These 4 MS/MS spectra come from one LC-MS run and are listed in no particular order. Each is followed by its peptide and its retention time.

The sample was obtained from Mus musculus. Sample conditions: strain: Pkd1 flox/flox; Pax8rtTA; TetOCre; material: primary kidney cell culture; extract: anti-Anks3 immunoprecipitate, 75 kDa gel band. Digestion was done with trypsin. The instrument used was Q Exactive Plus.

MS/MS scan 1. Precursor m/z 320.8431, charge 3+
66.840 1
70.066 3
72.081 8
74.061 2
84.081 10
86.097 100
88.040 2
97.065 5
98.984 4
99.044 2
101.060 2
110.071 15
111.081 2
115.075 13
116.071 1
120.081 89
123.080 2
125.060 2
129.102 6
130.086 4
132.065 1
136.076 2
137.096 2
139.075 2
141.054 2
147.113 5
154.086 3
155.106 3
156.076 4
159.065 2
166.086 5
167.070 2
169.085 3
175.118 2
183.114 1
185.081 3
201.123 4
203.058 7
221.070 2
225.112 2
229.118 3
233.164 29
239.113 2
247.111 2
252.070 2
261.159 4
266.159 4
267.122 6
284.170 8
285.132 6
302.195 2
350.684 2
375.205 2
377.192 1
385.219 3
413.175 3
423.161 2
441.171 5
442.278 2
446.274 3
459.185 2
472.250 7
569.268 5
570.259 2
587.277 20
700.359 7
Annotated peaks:
* 147.11 = y1 +K
* 74.06 = y1²⁺
* 284.17 = y2 +H
* 385.22 = y3 +T
* 472.25 = y4 +S
* 587.28 = y5 +D
* 700.36 = y6 +L
* 350.68 = y6²⁺
* 261.16 = b2 +LF
* 129.10 = y1-H2O
* 130.09 = y1-NH3
* 266.16 = y2-H2O
* 569.27 = y5-H2O
* 233.16 = a2
* 201.12 = int. LD-CO
* 229.12 = int. LD
* 239.11 = int. TH
* 441.17 = int. DSTH
* 84.08 = immonium K-NH3
* 86.10 = immonium L/I
* 88.04 = immonium D
* 110.07 = immonium H
* 120.08 = immonium F
Peptide call: LFLDSTHK
Estimated probability: 0.99
Recorded at 52.2 min

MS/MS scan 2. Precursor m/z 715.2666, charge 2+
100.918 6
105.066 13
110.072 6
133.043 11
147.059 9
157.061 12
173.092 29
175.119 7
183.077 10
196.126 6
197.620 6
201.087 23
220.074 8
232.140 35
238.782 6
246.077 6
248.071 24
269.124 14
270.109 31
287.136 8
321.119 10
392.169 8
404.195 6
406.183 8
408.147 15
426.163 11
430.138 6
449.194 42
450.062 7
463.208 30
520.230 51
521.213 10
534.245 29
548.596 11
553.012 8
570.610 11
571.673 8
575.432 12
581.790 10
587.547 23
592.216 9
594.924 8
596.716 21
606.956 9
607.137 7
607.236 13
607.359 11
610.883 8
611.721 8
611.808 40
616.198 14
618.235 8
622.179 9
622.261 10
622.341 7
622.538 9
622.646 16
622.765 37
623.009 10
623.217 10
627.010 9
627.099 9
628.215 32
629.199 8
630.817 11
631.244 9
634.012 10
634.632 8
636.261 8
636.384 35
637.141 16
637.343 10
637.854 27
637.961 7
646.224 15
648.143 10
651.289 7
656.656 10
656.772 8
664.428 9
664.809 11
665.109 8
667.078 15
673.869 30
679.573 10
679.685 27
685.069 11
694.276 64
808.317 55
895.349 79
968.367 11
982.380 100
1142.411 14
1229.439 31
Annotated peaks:
* 175.12 = y1 +R
* 232.14 = y2 +G
* 392.17 = y3 +C[Carbamidomethyl]
* 449.19 = y4 +G
* 520.23 = y5 +A
* 694.28 = y6 +C[Propionamide]
* 808.32 = y7 +N
* 895.35 = y8 +S
* 982.38 = y9 +S
* 1142.41 = y10 +C[Carbamidomethyl]
* 1229.44 = y11 +S
* 201.09 = b2 +EA
* 183.08 = b2-H2O
* 270.11 = b3-H2O
* 430.14 = b4-H2O
* 173.09 = a2
* 133.04 = immonium C(cam)
Peptide call: EASC[Carbamidomethyl]SSNC[Propionamide]AGC[Carbamidomethyl]GR
Estimated probability: 0.90
Recorded at 20.3 min

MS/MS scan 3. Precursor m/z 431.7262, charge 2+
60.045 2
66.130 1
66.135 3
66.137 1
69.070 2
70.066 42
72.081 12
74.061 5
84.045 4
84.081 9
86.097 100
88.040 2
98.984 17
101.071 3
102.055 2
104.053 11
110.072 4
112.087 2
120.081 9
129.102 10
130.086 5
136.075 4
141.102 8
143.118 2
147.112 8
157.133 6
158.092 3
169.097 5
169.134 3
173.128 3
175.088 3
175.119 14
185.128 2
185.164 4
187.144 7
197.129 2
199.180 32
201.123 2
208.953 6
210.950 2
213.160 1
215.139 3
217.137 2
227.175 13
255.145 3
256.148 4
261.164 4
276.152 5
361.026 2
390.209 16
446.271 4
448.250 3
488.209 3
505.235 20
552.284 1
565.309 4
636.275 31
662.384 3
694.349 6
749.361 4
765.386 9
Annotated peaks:
* 175.12 = y1 +R
* 390.21 = y4 +GSA
* 505.24 = y5 +N[Deamidated]
* 636.28 = y6 +M
* 749.36 = y7 +L
* 227.18 = b2 +IL
* 158.09 = y1-NH3
* 488.21 = y5-NH3
* 199.18 = a2
* 60.05 = immonium S
* 86.10 = immonium L/I
* 104.05 = immonium M
* 112.09 = immonium R-NH3
Peptide call: ILMN[Deamidated]GSAR
Estimated probability: 0.99
Recorded at 43.2 min

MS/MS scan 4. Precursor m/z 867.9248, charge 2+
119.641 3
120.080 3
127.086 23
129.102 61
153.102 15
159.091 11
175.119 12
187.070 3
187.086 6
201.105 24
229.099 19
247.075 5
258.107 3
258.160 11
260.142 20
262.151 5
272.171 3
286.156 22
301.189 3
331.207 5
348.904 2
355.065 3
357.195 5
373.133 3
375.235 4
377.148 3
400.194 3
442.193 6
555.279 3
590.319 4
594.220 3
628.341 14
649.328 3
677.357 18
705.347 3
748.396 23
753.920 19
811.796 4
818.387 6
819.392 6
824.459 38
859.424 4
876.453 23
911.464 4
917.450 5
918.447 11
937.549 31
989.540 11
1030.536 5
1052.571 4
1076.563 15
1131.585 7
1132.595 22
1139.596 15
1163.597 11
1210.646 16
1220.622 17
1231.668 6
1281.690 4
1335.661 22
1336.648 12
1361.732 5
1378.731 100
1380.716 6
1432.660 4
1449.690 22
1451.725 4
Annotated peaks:
* 175.12 = y1 +R
* 262.15 = y2 +S
* 375.24 = y3 +L
* 590.32 = y5 +SQ
* 677.36 = y6 +S
* 748.40 = y7 +A
* 876.45 = y8 +Q
* 989.54 = y9 +L
* 1076.56 = y10 +S
* 1163.60 = y11 +S
* 1220.62 = y12 +G
* 1335.66 = y13 +N[Deamidated]
* 1449.69 = y14 +N
* 818.39 = y15²⁺ +W
* 286.16 = b2 +VW
* 400.19 = b3 +N
* 1432.66 = y14-NH3
* 258.16 = a2
* 159.09 = immonium W
Peptide call: VWNN[Deamidated]GSSLQASSQLSR
Estimated probability: 0.99
Recorded at 77.9 min